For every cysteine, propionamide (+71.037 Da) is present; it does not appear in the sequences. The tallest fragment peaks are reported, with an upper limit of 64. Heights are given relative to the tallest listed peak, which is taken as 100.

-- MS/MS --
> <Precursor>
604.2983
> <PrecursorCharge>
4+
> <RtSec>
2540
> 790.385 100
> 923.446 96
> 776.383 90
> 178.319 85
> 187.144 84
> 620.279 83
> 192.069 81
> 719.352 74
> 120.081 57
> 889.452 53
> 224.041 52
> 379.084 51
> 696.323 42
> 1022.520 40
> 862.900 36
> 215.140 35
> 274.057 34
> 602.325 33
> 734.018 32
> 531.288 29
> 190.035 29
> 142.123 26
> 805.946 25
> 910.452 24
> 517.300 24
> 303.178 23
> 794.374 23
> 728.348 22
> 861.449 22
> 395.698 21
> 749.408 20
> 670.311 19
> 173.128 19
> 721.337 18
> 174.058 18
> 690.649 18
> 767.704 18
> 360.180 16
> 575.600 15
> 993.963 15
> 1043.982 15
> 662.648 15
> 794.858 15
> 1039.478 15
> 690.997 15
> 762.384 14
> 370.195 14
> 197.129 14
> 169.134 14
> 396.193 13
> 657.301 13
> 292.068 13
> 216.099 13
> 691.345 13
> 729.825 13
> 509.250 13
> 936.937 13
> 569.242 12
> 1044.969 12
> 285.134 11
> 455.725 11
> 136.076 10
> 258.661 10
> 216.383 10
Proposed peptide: LTLTNFHFTHYENGHAVEQR
Probability: 0.99
Modified residues: none
Calculated monoisotopic mass: 2413.1563 Da
Error: +3.2 ppm
Cleavages seen: 13 of 19
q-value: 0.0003
Precursor neutral mass: 2413.164 Da
Order taken from the database: N5-F6, F8-T9, H10-Y11, N13-G14, V17-E18, Q19-R20
Peaks accounted for:
| m/z | ion |
|---|---|
| 120.081 | F immonium |
| 136.076 | Y immonium |
| 187.144 | a2 |
| 197.129 | b2-H2O |
| 215.140 | b2 |
| 303.178 | y2 |
| 370.195 | y6^2 |
| 455.725 | y8^2 |
| 531.288 | y4 |
| 575.600 | y14^3 |
| 602.325 | y5 |
| 662.648 | y16^3 |
| 670.311 | y11^2 |
| 696.323 | y17^3 |
| 734.018 | y18^3 |
| 767.704 | y19^3 |
| 794.374 | y13^2 |
| 862.900 | y14^2 |
| 910.452 | y8 |
| 1039.478 | y9 |
| 1043.982 | y17^2 |

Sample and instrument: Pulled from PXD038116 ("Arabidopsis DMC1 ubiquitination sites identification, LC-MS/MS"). The study asks how the meiotic recombinase DMC1 of Arabidopsis is ubiquitinated and degraded. Recombinant DMC1 expressed in and purified from E. coli was ubiquitinated in vitro and analysed by LC-MS/MS to map ubiquitinated lysines. Conditions of this sample: organism: Arabidopsis thaliana; material: recombinant DMC1 protein purified from Escherichia coli; treatment: in vitro ubiquitination assay. Proteins were proteolysed with trypsin. MS/MS acquired on Orbitrap Fusion Lumos.